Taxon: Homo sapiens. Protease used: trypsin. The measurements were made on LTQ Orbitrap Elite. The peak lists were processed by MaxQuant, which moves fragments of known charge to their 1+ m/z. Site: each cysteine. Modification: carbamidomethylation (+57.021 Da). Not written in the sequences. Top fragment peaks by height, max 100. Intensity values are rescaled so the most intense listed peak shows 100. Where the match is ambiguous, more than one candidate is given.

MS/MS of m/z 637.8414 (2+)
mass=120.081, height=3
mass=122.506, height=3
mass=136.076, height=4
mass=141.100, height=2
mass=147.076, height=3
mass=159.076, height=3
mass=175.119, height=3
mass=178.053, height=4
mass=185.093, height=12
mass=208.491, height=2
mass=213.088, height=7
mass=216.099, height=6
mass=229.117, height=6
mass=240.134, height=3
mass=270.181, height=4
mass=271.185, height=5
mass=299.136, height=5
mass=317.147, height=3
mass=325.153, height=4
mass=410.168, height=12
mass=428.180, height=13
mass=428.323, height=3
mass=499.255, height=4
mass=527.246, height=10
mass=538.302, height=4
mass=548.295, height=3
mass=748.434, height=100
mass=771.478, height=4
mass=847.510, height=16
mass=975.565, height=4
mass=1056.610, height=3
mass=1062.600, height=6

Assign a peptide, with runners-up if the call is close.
{"DPSQVPIYSLR": 0.99}

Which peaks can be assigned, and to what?
y6	748.434
y7	847.510
b4	428.180
b4-H2O	410.168
a2	185.093
b5	527.246
b2	213.088
int(SQ)	216.099
y9	1062.600
imm Y	136.076
y4	538.302
a5	499.255
y8	975.565
y1	175.119

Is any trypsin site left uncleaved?
None.

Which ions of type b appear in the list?
b2, b4 and b5.

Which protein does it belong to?
3'-5' exoribonuclease HELZ2 (HELZ2, Q9BYK8), residues 1480 to 1490.

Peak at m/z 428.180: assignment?
m/z: 428.180 | Ion: b4 | Description: the first 4 residues (DPSQ), charge 1+